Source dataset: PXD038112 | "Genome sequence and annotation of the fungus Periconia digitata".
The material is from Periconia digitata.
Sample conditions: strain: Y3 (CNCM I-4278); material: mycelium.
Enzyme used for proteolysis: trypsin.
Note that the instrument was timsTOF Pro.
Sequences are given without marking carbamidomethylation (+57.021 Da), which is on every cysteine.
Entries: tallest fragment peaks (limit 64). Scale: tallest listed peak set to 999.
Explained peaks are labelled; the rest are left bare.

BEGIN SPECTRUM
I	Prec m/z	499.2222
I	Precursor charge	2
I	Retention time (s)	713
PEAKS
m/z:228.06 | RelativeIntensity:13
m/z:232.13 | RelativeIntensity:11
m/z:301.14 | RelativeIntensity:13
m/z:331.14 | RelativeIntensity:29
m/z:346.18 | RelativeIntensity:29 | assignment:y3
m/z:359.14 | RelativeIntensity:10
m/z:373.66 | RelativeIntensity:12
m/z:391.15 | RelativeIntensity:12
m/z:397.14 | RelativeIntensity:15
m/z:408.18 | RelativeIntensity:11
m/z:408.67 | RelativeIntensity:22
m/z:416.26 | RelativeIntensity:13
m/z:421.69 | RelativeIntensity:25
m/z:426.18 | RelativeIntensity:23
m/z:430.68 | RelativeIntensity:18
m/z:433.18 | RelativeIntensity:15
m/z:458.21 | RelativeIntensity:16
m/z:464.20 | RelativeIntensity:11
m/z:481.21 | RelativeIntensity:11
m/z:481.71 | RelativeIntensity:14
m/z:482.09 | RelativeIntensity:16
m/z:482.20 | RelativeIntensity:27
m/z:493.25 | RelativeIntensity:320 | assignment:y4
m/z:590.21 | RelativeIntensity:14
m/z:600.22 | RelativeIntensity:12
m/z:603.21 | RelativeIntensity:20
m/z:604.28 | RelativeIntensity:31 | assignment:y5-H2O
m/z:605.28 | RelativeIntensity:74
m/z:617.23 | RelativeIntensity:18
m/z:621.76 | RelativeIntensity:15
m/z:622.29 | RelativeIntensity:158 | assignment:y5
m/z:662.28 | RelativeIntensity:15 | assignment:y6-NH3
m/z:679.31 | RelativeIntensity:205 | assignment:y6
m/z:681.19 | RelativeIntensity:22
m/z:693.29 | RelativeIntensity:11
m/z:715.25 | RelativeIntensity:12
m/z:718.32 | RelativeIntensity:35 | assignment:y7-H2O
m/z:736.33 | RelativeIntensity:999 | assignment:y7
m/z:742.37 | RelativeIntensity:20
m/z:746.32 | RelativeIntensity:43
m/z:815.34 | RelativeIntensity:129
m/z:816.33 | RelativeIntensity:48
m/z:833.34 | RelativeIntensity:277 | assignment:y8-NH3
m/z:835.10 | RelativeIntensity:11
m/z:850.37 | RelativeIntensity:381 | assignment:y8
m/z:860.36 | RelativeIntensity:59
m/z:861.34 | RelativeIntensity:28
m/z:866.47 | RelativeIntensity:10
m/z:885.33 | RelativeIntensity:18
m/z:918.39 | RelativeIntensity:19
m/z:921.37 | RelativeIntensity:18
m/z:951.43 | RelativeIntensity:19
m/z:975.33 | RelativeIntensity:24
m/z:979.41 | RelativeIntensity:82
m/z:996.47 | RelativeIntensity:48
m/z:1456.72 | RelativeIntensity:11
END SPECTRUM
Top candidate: FNGGEFNGR
Conf.: 99%
Alternative assignments: none found
Modifications: none; Molecular formula: C43H60N14O14; Monoisotopic mass: 996.4413 Da; Mass error: -11.5 ppm; Explained intensity: 69%; Source protein: Large ribosomal subunit protein eL14 domain-containing protein (PDIGIT_LOCUS1400, A0A9W4XH57); Measured neutral mass: 996.430 Da; Order taken from the database: N7-R9